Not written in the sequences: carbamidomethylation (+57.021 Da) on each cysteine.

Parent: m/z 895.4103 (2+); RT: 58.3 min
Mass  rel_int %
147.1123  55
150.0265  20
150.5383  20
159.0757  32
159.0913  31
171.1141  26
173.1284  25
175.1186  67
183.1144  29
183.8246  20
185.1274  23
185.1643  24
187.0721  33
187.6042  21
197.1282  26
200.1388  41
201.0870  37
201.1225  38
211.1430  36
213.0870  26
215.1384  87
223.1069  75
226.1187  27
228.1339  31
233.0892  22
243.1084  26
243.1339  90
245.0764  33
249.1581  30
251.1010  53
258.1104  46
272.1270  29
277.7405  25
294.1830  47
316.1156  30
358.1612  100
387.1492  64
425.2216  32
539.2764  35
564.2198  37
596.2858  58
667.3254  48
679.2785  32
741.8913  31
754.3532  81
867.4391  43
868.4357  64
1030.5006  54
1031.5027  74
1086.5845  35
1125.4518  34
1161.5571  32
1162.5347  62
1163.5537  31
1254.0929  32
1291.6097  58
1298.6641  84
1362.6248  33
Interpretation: LEDAAEMYISAGNMFK
Assignment confidence: 0.99
Alternatives: nothing close
PTMs: none
Theoretical neutral mass: 1788.8063 Da
Precursor error: -0.1 ppm
Matched intensity: 35%
Assignments: 147.1123 (y(1) +K), 294.1830 (y(2) +F), 425.2216 (y(3) +M), 596.2858 (y(5) +GN), 667.3254 (y(6) +A), 754.3532 (y(7) +S), 867.4391 (y(8) +I), 1030.5006 (y(9) +Y), 243.1339 (b(2) +LE), 358.1612 (b(3) +D), 215.1384 (a(2)), 243.1084 (int(AGN)), 258.1104 (int(DAA)), 316.1156 (int(EDA)), 387.1492 (int(EDAA))

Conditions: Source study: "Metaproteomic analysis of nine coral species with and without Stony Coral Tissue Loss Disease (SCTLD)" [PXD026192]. Coral skeleton with tissue was lysed in 5% SDS by brushing and tip sonication, then reduced (DTT), alkylated (CAA) and trypsin-digested on micro S-traps; label-free bottom-up LC-MS/MS on an Orbitrap Fusion Lumos. Sample details: organism: Dichocoenia stokesii; material: coral nubbin (tissue with skeleton). For digestion, trypsin was used. These spectra were measured on Orbitrap Fusion Lumos.